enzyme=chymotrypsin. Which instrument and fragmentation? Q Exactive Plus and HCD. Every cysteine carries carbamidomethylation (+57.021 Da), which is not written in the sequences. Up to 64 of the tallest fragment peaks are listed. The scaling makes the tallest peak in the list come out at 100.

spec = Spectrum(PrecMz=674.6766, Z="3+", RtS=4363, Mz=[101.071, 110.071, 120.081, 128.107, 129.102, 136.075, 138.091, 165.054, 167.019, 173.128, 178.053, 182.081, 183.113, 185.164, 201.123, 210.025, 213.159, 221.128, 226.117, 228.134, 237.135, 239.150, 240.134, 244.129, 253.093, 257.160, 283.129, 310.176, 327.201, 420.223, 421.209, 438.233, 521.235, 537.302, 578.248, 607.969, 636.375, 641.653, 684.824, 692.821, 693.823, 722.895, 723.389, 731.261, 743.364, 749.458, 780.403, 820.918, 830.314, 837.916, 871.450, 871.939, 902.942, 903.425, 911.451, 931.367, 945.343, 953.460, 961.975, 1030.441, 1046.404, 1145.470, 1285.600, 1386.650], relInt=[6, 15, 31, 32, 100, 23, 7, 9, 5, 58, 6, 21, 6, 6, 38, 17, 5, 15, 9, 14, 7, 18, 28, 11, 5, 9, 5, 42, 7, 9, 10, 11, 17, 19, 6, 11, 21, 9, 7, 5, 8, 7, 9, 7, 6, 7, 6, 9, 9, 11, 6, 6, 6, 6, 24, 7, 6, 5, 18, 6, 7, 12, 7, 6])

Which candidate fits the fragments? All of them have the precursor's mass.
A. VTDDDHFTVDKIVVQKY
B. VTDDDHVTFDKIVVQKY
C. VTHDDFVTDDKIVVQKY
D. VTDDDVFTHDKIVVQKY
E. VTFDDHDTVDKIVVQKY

The peptide is VTFDDHDTVDKIVVQKY (E).

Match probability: 0.99
Labelled peaks:
- 101.07: immonium Q
- 110.07: immonium H
- 120.08: immonium F
- 136.08: immonium Y
- 173.13: a_2
- 182.08: y_1
- 183.11: b_2-H2O
- 185.16: IV-CO internal
- 201.12: b_2
- 213.16: IV internal
- 228.13: VQ internal
- 244.13: DK internal
- 253.09: DH internal
- 257.16: QK internal
- 310.18: y_2
- 327.20: VVQ internal
- 420.22: y_3-H2O
- 421.21: y_3-NH3
- 438.23: y_3
- 537.30: y_4
- 578.25: b_5
- 607.97: y_15+++
- 636.38: y_5
- 641.65: y_16+++
- 684.82: b_12-H2O++
- 693.82: b_12++
- 722.90: y_12++
- 743.36: b_13++
- 749.46: y_6
- 780.40: y_13++
- 837.92: y_14++
- 902.94: y_15-NH3++
- 911.45: y_15++
- 931.37: b_8
- 953.46: y_16-NH3++
- 961.98: y_16++
- 1030.44: b_9
- 1145.47: b_10
- 1386.65: b_12